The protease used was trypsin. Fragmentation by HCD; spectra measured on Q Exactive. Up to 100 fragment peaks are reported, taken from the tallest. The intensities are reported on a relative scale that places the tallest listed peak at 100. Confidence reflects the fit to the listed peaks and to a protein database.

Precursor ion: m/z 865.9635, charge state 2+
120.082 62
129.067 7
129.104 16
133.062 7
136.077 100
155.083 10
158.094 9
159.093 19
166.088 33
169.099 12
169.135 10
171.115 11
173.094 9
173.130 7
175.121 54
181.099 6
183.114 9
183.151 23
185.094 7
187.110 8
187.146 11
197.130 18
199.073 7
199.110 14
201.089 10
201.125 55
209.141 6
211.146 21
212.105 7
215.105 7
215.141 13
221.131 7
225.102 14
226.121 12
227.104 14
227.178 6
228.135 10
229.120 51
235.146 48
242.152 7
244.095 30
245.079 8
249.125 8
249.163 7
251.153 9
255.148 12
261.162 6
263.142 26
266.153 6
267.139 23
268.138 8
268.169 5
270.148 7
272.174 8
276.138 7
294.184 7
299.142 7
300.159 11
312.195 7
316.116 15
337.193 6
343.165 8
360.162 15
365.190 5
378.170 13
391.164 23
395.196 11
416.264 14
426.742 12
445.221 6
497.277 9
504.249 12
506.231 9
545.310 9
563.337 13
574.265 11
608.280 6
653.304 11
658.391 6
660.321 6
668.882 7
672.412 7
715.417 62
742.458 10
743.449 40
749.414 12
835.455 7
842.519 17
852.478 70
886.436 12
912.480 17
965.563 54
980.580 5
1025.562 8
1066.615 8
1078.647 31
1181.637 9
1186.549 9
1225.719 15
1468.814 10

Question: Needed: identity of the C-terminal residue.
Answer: R, that is, arginine.

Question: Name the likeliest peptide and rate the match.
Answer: YVDQFILHGLEQLR - 0.99

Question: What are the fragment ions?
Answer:
175.121	y1
416.264	y3
545.310	y4
658.391	y5
715.417	y6
852.478	y7
426.742	y7 2+
965.563	y8
1078.647	y9
1225.719	y10
1468.814	y12
263.142	b2
378.170	b3
506.231	b4
653.304	b5
158.094	y1-NH3
835.455	y7-NH3
668.882	y11-NH3 2+
360.162	b3-H2O
235.146	a2
171.115	int GL
187.110	int VD-CO
215.105	int VD
227.178	int IL
242.152	int QL
244.095	int DQ
251.153	int LH
261.162	int FI
276.138	int QF
300.159	int GLE
343.165	int VDQ
391.164	int DQF
504.249	int DQFI
120.082	immonium F
136.077	immonium Y